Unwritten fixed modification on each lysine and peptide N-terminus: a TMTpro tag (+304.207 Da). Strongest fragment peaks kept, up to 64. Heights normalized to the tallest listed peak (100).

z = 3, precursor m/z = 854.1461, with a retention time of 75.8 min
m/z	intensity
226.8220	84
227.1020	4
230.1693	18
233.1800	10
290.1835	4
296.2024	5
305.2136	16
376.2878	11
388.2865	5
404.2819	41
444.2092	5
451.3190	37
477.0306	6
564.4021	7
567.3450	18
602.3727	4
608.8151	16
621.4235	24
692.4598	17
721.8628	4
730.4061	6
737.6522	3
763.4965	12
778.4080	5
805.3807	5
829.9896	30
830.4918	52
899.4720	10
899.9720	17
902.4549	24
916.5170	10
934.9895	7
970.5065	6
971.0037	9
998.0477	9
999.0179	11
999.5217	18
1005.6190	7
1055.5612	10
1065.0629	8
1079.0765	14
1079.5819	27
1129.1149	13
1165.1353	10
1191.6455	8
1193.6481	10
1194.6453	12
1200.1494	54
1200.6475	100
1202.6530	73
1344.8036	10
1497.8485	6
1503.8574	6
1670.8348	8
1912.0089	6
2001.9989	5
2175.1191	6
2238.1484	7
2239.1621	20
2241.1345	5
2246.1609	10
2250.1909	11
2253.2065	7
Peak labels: 451.3190: y1; 564.4021: y2; 621.4235: y3; 692.4598: y4; 763.4965: y5; 1005.6190: y7; 1344.8036: y10; 829.9896: y13^2; 1079.0765: y17^2; 404.2819: b1; 567.3450: b2; 730.4061: b3; 902.4549: b5; 608.8151: b8^2; 721.8628: b10^2; 778.4080: b11^2; 899.4720: b13^2; 934.9895: b14^2; 970.5065: b15^2; 999.0179: b16^2; 1055.5612: b17^2; 376.2878: a1; 305.2136: tag ion; 830.4918: y13^2 13C; 899.9720: b13^2 13C; 971.0037: b15^2 13C; 999.5217: b16^2 13C; 1079.5819: y17^2 13C
Top candidate: VYYGDASRPEILEAAGIK
Match confidence: high
PTMs: only the fixed ones; Theoretical neutral mass: 2559.4194 Da; Error: -1.1 ppm; Backbone bonds with an ion: 12 of 17; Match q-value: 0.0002; Taxon: Bdellovibrio bacteriovorus; Measured neutral mass: 2559.416 Da

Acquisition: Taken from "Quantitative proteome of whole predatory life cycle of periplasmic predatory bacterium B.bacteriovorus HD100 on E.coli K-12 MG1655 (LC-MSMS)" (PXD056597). The sample is from Bdellovibrio bacteriovorus HD100. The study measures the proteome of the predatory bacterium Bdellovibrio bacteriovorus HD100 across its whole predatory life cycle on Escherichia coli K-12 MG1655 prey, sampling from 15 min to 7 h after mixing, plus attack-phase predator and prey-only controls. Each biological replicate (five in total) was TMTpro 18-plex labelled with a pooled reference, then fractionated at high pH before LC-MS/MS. Experimental condition: strain: HD100 and K-12 MG1655; material: cell pellet; genotype: wild type; medium: Ca/HEPES buffer. Protease: trypsin. MS used: Orbitrap Fusion Lumos.